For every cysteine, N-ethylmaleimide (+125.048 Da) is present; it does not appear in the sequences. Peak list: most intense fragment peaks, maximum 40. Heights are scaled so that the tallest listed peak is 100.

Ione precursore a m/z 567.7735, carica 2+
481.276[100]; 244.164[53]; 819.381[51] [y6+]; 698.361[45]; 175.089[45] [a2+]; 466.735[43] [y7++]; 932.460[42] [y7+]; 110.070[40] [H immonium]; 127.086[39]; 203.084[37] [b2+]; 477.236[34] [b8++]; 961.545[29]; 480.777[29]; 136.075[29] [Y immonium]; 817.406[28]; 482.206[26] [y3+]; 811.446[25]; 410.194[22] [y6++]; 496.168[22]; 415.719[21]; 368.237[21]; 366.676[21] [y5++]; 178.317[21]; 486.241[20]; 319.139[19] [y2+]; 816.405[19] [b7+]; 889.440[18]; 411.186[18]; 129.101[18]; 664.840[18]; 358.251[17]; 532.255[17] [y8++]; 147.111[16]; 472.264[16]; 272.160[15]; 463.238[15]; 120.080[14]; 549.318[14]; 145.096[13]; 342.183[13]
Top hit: AMLSHIYHY
ID confidence: high
Molecular formula: C53H75N13O13S
Precursor mass error: -0.3 ppm
Intensity explained: 40%
Bonds covered: 7 of 8
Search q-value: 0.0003
Species: Rhodotorula toruloides
Precursor neutral mass: 1133.532 Da
Order taken from the database: H5-I6

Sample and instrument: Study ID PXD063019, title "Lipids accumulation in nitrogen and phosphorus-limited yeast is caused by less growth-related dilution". Species listed for the study: Yarrowia lipolytica and Rhodotorula toruloides. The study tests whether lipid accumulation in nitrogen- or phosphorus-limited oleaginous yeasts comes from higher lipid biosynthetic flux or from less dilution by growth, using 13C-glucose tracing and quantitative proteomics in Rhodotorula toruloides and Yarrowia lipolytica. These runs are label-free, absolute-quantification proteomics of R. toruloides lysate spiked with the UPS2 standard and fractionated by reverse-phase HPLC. Conditions of this sample: strain: IFO0880; material: cells; method: label-free data-dependent acquisition, Orbitrap Fusion Lumos. Digestion was done with trypsin. The peptide ions were fragmented by HCD.